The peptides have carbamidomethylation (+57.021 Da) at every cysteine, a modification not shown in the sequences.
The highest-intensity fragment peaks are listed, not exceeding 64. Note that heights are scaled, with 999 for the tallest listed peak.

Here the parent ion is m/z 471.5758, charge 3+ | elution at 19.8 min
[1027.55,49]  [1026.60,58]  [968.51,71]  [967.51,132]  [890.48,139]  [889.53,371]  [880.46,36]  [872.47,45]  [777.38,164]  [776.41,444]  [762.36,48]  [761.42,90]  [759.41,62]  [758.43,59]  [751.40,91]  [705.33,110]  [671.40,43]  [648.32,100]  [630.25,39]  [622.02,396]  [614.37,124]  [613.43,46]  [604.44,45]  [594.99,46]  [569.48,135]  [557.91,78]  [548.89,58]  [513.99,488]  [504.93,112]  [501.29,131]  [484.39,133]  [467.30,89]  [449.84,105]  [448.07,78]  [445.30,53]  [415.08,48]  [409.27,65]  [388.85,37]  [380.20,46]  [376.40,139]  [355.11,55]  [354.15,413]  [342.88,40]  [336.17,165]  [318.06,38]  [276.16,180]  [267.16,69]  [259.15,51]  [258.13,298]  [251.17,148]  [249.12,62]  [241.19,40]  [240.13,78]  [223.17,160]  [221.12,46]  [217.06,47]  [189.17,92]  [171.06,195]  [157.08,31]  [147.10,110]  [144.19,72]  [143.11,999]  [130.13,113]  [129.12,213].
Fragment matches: 147.10 y1; 276.16 y2; 604.44 y5; 705.33 y6; 776.41 y7; 388.85 y7++; 889.53 y8; 445.30 y8++; 1026.60 y9; 513.99 y9++; 622.02 y11++; 671.40 y12++; 171.06 b2; 258.13 b3; 129.12 y1-H2O; 872.47 y8-NH3; 504.93 y9-H2O++; 240.13 b3-H2O; 143.11 a2; 569.48 b11++ or y10-H2O++; 777.38 y7 isotope; 890.48 y8 isotope
Sequence: AVSEHLATRGDEK
Confidence: 0.99
Other possibilities: nothing close
Mods: none
Molecular formula: C58H97N19O22
Monoisotopic mass: 1411.7056 Da
Precursor mass error: +0.0 ppm
Cleavages seen: 10 of 12
From protein: 3-isopropylmalate dehydrogenase (leuB, I7G821)
Order taken from the database: R9-D11

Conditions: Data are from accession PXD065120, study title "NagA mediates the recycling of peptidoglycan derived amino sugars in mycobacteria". In terms of species, the sample is from Mycolicibacterium smegmatis. Sample details: material: whole cells; medium: Middlebrook 7H9; time: mid-exponential phase (OD600 0.8); genotype: nagA deletion mutant. Proteins were proteolysed with trypsin. Tandem mass spectra were obtained on Orbitrap Fusion. Low-resolution MS/MS; allow 0.5 m/z on fragment masses.